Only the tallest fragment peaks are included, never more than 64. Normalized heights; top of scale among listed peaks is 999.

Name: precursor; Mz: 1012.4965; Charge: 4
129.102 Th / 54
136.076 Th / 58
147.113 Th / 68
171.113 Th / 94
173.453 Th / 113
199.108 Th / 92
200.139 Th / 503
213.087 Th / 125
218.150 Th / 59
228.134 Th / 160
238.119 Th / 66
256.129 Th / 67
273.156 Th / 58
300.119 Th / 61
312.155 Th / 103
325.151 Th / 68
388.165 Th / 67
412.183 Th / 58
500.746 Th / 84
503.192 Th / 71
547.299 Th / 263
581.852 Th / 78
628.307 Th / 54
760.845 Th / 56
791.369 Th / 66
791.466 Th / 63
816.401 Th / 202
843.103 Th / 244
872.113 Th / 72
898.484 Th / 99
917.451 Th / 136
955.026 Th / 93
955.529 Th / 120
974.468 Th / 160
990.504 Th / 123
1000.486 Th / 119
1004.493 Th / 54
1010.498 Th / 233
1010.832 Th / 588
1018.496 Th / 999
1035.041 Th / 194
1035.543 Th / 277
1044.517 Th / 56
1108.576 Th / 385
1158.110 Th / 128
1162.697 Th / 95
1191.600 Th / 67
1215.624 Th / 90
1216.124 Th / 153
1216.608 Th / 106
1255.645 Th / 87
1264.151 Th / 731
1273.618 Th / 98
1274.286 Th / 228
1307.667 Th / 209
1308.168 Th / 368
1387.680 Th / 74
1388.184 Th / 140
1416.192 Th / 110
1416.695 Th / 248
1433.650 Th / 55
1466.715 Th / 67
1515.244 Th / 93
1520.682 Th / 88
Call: NIYRPGDTTPTGC[Carbamidomethyl]SPDVFC[Carbamidomethyl]LEELFDKSRPVYTLAK - 0.99
Calculated mass: 4045.9554 Da; Error: +0.4 ppm; Share of listed intensity explained: 90%; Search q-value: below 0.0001; Protein: Aldehyde oxidoreductase (SMUL_2101, A0AA86AMD8); Protein's organism: Sulfurospirillum multivorans; Precursor neutral mass: 4045.957 Da; Stretches of unproven order: N1-I2, Y3-R4, P5-D7, E21-D25, K26-R28, P29-L33
Fragment matches:
129.102 Th / 54 = y1-H2O
136.076 Th / 58 = imm Y
147.113 Th / 68 = y1
171.113 Th / 94 = int. TP-CO
173.453 Th / 113 = unassigned
199.108 Th / 92 = int. TP
200.139 Th / 503 = a2
213.087 Th / 125 = int. PD
218.150 Th / 59 = y2
228.134 Th / 160 = b2
238.119 Th / 66 = int. PTG-H2O
256.129 Th / 67 = int. PTG
273.156 Th / 58 = unassigned
300.119 Th / 61 = int. SPD
312.155 Th / 103 = int. PDV
325.151 Th / 68 = unassigned
388.165 Th / 67 = unassigned
412.183 Th / 58 = unassigned
500.746 Th / 84 = b9-H2O++
503.192 Th / 71 = int. PTGC[Carbamidomethyl]S
547.299 Th / 263 = b4
581.852 Th / 78 = y10++
628.307 Th / 54 = b12-H2O++
760.845 Th / 56 = b14++
791.369 Th / 66 = unassigned
791.466 Th / 63 = y7
816.401 Th / 202 = b7
843.103 Th / 244 = y21+++
872.113 Th / 72 = y22+++
898.484 Th / 99 = y15++
917.451 Th / 136 = b8
955.026 Th / 93 = y16++
955.529 Th / 120 = y16++ iso1
974.468 Th / 160 = unassigned
990.504 Th / 123 = a9
1000.486 Th / 119 = b9-H2O
1004.493 Th / 54 = unassigned
1010.498 Th / 233 = y26+++
1010.832 Th / 588 = y26+++ iso1
1018.496 Th / 999 = b9
1035.041 Th / 194 = y17++
1035.543 Th / 277 = y17++ iso1
1044.517 Th / 56 = unassigned
1108.576 Th / 385 = y18++
1158.110 Th / 128 = y19++
1162.697 Th / 95 = y10
1191.600 Th / 67 = unassigned
1215.624 Th / 90 = y20++
1216.124 Th / 153 = y20++ iso1
1216.608 Th / 106 = b11
1255.645 Th / 87 = y21-NH3++
1264.151 Th / 731 = y21++
1273.618 Th / 98 = b12
1274.286 Th / 228 = unassigned
1307.667 Th / 209 = y22++
1308.168 Th / 368 = y22++ iso1
1387.680 Th / 74 = y23++
1388.184 Th / 140 = y23++ iso1
1416.192 Th / 110 = y24++
1416.695 Th / 248 = y24++ iso1
1433.650 Th / 55 = b13
1466.715 Th / 67 = y25++
1515.244 Th / 93 = y26++
1520.682 Th / 88 = b14

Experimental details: Organisms in this study: Sulfurospirillum multivorans and Sulfurospirillum cavolei NBRC 109482. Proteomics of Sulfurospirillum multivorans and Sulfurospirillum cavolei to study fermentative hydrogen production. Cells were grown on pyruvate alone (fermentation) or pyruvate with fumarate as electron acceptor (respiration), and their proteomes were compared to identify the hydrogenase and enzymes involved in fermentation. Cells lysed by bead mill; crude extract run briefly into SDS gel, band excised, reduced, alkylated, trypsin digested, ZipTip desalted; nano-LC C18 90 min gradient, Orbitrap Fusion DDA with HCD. Sample details: material: cells; extract: crude extract, short SDS gel cleanup. Proteolytic enzyme: trypsin. Setup: Orbitrap Fusion, HCD.